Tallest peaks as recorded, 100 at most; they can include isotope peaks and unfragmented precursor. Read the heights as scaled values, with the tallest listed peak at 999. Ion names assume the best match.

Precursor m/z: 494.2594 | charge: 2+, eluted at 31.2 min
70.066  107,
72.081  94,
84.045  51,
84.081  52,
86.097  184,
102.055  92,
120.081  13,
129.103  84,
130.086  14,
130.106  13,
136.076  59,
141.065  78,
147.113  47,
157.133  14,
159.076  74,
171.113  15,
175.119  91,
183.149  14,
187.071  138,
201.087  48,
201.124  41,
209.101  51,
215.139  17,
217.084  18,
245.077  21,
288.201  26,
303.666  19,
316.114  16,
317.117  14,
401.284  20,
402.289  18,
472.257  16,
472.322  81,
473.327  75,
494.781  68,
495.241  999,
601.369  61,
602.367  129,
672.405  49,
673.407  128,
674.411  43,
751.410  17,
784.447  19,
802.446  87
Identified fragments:
ion	m/z
immonium L/I	86.097
b(2)	187.071
immonium E	102.055
y(1)	175.119
y(4)	472.322
a(2)	159.076
y(5)	601.369
immonium E-H2O	84.045
y(6)	672.405
y(2)	288.201
y(3)	401.284
b(3)	316.114
Interpretation: ADEAEAILR
Reliability: 99%
Formula: C41H70N12O16 | Error: +1.0 ppm | Intensity explained: 27% | Neutral mass: 986.504 Da | Stretches of unproven order: A1-D2

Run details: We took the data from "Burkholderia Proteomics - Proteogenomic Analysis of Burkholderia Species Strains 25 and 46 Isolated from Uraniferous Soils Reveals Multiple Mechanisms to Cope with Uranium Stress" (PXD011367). This sample is of Burkholderia sp. H5.7(2011) origin. Conditions of this sample: strain: SRS-46; genome: SAMN08567954; material: cells; treatment: untreated (no uranium); dose: 0 µM uranium; time: 1 day; medium: 4 M medium with 0.04% yeast extract. Enzyme used for proteolysis: trypsin. Data were collected on Q Exactive.